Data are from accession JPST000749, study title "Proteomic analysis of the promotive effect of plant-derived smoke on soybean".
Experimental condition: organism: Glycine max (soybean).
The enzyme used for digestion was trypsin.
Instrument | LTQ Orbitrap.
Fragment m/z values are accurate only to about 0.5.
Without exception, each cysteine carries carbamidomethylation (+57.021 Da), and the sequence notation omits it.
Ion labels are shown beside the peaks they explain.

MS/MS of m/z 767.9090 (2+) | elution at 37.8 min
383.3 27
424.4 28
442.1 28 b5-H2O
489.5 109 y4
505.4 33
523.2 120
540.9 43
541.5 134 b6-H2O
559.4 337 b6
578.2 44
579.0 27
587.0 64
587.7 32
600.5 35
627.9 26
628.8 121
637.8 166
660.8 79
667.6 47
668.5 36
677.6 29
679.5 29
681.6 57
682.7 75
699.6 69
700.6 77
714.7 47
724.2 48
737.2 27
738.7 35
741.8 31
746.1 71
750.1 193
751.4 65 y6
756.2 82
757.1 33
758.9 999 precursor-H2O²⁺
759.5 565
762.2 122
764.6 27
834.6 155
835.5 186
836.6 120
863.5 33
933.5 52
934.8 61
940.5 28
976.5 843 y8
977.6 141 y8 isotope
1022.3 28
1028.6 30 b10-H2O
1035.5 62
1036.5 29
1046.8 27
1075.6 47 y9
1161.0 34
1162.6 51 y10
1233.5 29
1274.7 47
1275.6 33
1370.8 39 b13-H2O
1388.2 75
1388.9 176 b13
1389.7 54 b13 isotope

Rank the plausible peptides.
DVSASVPQYVTQIK
Estimated confidence: 99%

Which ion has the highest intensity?
m/z 758.9 is assigned as precursor-H2O²⁺, that is, the whole peptide after loss of water.